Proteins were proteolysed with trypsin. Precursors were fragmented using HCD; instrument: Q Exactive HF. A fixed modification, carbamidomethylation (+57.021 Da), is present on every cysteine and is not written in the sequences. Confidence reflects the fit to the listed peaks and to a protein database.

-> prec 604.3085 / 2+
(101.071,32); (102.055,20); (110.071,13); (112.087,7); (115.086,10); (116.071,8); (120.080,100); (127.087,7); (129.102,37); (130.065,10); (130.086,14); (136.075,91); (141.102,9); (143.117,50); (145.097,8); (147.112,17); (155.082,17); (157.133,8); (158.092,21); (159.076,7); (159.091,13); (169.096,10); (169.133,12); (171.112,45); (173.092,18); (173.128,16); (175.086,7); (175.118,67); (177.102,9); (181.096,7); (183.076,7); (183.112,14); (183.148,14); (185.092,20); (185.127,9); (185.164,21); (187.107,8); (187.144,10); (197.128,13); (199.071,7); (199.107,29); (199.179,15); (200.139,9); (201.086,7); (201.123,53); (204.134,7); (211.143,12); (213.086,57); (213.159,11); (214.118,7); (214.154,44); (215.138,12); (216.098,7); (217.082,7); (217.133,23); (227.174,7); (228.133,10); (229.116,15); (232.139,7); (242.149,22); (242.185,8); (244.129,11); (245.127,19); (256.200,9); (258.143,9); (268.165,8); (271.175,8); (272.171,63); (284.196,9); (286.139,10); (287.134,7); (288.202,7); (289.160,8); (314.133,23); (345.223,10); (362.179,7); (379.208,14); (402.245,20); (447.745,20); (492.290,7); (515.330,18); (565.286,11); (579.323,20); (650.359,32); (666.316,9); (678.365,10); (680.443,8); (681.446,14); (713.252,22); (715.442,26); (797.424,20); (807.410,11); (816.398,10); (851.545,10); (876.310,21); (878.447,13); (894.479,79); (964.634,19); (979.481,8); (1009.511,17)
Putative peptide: TPDPFASLFGR (99%)
Mods: none; Molecular formula: C56H82N14O16; Monoisotopic mass: 1206.6033 Da; Precursor mass error: -0.7 ppm; Share of listed intensity explained: 29%; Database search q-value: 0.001; Measured neutral mass: 1206.602 Da; Order not shown by the fragments: T1-P2
What each peak is:
y1+ 175.118
y2+ 232.139
y3+ 379.208
y4+ 492.290
y5+ 579.323
y6+ 650.359
y7+ 797.424
y8+ 894.479
y8++ 447.745
y9+ 1009.511
b2+ 199.107
b3+ 314.133
y1-NH3+ 158.092
y3-NH3+ 362.179
b2-H2O+ 181.096
a2+ 171.112
a3+ 286.139
Imm-R-NH3 112.087
Imm-F 120.080